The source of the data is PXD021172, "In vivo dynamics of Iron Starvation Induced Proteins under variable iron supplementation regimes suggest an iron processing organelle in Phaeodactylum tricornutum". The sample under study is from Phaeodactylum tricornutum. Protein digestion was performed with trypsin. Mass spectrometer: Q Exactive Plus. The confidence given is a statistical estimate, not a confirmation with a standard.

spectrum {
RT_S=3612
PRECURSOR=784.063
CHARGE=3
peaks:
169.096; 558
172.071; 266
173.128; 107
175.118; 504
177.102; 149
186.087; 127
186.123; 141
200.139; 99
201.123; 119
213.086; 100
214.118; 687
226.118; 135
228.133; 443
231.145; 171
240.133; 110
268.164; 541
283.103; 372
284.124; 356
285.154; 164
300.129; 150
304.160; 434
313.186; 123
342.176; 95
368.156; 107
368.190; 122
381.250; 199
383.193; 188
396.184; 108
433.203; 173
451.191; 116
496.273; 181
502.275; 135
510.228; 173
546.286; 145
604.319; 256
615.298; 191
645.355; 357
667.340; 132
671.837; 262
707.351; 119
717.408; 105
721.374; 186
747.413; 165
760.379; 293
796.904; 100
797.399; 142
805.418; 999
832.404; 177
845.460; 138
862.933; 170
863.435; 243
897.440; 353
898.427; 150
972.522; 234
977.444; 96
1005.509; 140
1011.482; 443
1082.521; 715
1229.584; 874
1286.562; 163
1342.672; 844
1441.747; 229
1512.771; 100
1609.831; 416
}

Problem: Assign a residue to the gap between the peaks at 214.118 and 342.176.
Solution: For a gap of 128.058, the match is glutamine (Q), with residue mass 128.059.

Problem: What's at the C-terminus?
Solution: Arginine, R.

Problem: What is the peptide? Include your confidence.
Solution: GGVQGNLDPAVLFANHDVIEER
Match confidence: 0.99

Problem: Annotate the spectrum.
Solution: 169.10 internal-PA | 172.07 internal-GN | 175.12 y1 | 186.09 internal-QG | 186.12 a3 | 200.14 internal-VQ-CO | 213.09 internal-DP | 214.12 b3 | 228.13 internal-VQ | 268.16 internal-PAV | 284.12 internal-DPA | 285.15 internal-GVQ | 300.13 internal-QGN | 304.16 y2 | 342.18 b4 | 381.25 internal-PAVL | 383.19 internal-DPAV | 433.20 y3 | 546.29 y4 | 615.30 y10^2+ | 645.36 y5 | 671.84 y11^2+ | 721.37 y12^2+ | 760.38 y6 | 796.90 y14-NH3^2+ | 797.40 y14-NH3^2+ iso1 | 805.42 y14^2+ | 862.93 y15^2+ | 863.44 y15^2+ iso1 | 897.44 y7 | 1011.48 y8 | 1082.52 y9 | 1229.58 y10 | 1342.67 y11 | 1441.75 y12 | 1512.77 y13 | 1609.83 y14

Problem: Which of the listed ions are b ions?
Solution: b3 and b4.

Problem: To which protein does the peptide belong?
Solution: uroporphyrinogen decarboxylase (PTTT1_LOCUS46383, A0A8J9SHH4), residues 182 to 203.

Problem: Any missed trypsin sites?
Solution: It has none.